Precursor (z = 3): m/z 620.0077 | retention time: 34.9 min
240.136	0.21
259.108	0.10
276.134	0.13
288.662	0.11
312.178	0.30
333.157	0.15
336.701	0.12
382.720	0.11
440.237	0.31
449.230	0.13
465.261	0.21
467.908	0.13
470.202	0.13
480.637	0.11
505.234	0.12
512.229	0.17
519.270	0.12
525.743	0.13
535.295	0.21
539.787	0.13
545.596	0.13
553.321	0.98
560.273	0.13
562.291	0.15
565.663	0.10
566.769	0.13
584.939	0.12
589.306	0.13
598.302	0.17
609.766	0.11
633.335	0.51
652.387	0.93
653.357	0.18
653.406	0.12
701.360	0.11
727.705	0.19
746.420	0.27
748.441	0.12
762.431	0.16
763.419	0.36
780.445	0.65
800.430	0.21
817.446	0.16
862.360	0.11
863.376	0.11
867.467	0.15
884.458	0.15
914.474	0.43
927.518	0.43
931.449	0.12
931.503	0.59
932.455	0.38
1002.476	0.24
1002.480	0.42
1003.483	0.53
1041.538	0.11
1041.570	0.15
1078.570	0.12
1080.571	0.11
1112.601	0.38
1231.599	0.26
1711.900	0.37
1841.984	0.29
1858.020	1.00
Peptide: KQFGTAIANFQVLQHR
Confidence in the match: 99%
PTMs: none | Molecular formula: C84H132N26O22 | Monoisotopic mass: 1857.0009 Da | Precursor mass error: +0.2 ppm | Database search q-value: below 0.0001 | Species: Caulobacter vibrioides | Precursor neutral mass: 1857.001 Da
Identified fragments:
* 240.136 = b2-NH3+
* 276.134 = internal QF
* 312.178 = y2+
* 333.157 = internal QFG
* 440.237 = y3+
* 539.787 = b10++
* 553.321 = y4+
* 562.291 = b5+
* 633.335 = b6+
* 652.387 = y5+
* 653.357 = b12++
* 746.420 = b7+
* 763.419 = y6-NH3+
* 780.445 = y6+
* 800.430 = b8-NH3+
* 817.446 = b8+
* 914.474 = b9-NH3+
* 927.518 = y7+
* 931.503 = b9+
* 1041.570 = y8+
* 1078.570 = b10+
* 1112.601 = y9+
* 1711.900 = y15-H2O+
* 1858.020 = p+

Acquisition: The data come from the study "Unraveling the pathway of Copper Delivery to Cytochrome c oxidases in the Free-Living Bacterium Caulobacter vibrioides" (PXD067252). Organism: Caulobacter vibrioides NA1000. Conditions of this sample: strain: NA1000; material: whole cells. Digestion: trypsin. The data come from timsTOF Pro.